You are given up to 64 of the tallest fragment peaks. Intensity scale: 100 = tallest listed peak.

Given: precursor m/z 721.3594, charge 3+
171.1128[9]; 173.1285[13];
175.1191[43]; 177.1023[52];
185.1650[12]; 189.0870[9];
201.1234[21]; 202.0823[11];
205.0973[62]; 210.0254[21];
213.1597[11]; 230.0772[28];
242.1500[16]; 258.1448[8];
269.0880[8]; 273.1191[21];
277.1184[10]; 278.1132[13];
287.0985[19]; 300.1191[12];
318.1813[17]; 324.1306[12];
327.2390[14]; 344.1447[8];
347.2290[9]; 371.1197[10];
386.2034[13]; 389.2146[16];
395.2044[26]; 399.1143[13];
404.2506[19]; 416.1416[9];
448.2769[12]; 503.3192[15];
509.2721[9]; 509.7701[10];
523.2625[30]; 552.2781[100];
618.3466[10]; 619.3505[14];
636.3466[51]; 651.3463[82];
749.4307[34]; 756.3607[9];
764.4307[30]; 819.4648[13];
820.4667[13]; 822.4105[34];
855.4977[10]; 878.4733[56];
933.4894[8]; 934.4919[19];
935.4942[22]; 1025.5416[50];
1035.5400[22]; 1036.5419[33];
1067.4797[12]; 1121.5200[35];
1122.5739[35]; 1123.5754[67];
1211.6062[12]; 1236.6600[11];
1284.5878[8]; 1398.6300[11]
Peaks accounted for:
175.1191	y1
273.1191	b3
300.1191	internal-DPS
324.1306	internal-HAD
386.2034	b4
389.2146	y3
552.2781	y4
636.3466	b6
651.3463	y5
756.3607	b14^2
764.4307	y6
822.4105	b8
878.4733	y7
1121.5200	b11
1284.5878	b12
1398.6300	b13
Sequence: SGQLIHADPSDYNLVYVDR
Probability correct: 98%
PTMs: none | Molecular formula: C95H144N26O32 | Calculated mass: 2161.0440 Da | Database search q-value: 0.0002 | Protein match: Alpha-glucosidase (PLOB_00004535, A0ABN8N9R5) | Residues: 122-140 | Precursor neutral mass: 2161.056 Da | Residues the ladder does not order: S1-Q3, I5-H6, A7-D8, P9-D11, V17-D18
Looks chimeric with: GFLSTDTVDVGSLK (2+, m/z 719.88): b2 205.0973, b3 318.1813, y3 347.2290, y4 404.2506, y5 503.3192, y6 618.3466, y9 933.4894

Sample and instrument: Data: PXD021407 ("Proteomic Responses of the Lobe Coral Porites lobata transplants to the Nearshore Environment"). organism=Porites lobata. Coral host S9 fraction in 6 M urea, centrifuged to remove zooxanthellae; reduced, alkylated, trypsin-digested; nanoLC C18 (5-35% acetonitrile, 90 min) on Q Exactive, top-20 DDA, triplicate injections, QC every 5th injection. Digestion was done with trypsin. Setup: Q Exactive, HCD.